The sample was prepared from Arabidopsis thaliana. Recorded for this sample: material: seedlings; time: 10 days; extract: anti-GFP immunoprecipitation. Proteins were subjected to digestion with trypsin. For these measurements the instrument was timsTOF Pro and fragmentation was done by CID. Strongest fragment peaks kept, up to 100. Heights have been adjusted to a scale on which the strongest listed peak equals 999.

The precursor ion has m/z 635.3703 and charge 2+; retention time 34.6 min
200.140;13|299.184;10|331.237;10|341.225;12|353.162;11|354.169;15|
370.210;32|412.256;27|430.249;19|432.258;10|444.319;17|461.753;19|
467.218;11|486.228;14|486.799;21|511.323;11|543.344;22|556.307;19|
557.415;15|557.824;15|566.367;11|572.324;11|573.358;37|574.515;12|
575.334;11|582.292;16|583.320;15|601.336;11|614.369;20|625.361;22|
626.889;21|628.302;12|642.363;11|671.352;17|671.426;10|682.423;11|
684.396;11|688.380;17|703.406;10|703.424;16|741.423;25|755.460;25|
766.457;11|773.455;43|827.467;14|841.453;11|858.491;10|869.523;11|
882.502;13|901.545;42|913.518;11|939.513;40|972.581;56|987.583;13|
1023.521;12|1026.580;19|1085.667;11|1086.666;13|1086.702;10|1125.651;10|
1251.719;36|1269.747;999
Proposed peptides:
1. [Carbamidomethyl]-AVLAVADLERR	0.35
Labelled peaks:
* 573.358 = y4
* 688.380 = y5
* 858.491 = y7
* 341.225 = b3
* 412.256 = b4
* 511.323 = b5
* 939.513 = b9
* 671.352 = y5-NH3
* 841.453 = y7-NH3
* 200.140 = a2